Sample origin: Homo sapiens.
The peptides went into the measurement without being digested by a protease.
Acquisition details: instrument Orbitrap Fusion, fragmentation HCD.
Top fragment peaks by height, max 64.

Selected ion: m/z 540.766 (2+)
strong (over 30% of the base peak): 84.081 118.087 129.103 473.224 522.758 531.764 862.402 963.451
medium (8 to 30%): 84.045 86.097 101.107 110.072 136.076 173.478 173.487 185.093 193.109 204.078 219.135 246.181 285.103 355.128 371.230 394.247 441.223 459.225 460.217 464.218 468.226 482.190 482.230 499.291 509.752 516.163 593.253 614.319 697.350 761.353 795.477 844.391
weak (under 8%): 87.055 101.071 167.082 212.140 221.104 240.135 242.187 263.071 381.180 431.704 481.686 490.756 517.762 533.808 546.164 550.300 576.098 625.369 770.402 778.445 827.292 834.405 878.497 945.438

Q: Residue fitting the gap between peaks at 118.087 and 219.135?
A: The match is threonine (T): gap 101.048, residue mass 101.048.

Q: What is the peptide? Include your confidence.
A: KLEQDM(ox)TTV, very strong

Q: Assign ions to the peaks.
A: 118.09 y1+, 219.14 y2+, 242.19 b2+, 371.23 b3+, 499.29 b4+, 614.32 b5+, 761.35 b6+, 381.18 b6++, 862.40 b7+, 431.70 b7++, 963.45 b8+, 482.23 b8++, 697.35 b6-CH4SO+, 844.39 b7-H2O+, 945.44 b8-H2O+, 473.22 b8-H2O++, 101.11 a1+, 834.41 a7+, 531.76 p-H2O++, 84.05 imm. E-H2O, 84.08 imm. K-NH3, 86.10 imm. L/I, 101.07 imm. Q

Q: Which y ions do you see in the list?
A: y1 and y2.